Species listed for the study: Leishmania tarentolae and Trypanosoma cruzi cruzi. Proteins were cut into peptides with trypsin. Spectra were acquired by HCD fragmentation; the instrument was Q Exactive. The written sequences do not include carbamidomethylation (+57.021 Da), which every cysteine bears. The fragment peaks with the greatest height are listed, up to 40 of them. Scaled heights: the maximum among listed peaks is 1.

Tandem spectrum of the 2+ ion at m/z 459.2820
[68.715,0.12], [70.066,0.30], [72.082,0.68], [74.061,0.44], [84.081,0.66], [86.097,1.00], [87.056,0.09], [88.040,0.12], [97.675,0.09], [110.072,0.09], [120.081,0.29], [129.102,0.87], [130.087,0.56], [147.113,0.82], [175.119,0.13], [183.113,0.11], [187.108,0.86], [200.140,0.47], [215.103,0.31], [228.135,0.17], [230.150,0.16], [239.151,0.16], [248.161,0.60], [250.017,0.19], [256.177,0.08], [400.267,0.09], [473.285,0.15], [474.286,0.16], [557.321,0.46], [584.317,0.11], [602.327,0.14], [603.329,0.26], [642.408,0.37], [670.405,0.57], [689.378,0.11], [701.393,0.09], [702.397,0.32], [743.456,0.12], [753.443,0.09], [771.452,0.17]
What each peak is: [(147.11, "y1 +K"), (248.16, "y2 +T"), (256.18, "b2 +VR"), (557.32, "b5 +GPF"), (670.41, "b6 +L"), (771.45, "b7 +T"), (129.10, "y1-H2O"), (130.09, "y1-NH3"), (230.15, "y2-H2O"), (239.15, "b2-NH3"), (753.44, "b7-H2O"), (642.41, "a6"), (743.46, "a7"), (70.07, "imm. P"), (72.08, "imm. V"), (74.06, "imm. T"), (84.08, "imm. K-NH3"), (86.10, "imm. L/I"), (120.08, "imm. F")]
Putative peptide: VRGPFLTK
Match confidence: strong
Modifications: none; Monoisotopic mass: 916.5494 Da; Precursor mass error: +0.0 ppm; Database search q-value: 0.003; Protein: Uncharacterized protein (LtaPh_3427800, A0A640KTJ7); Position in protein: 88-95; Precursor neutral mass: 916.549 Da; Order taken from the database: V1-R2, G3-F5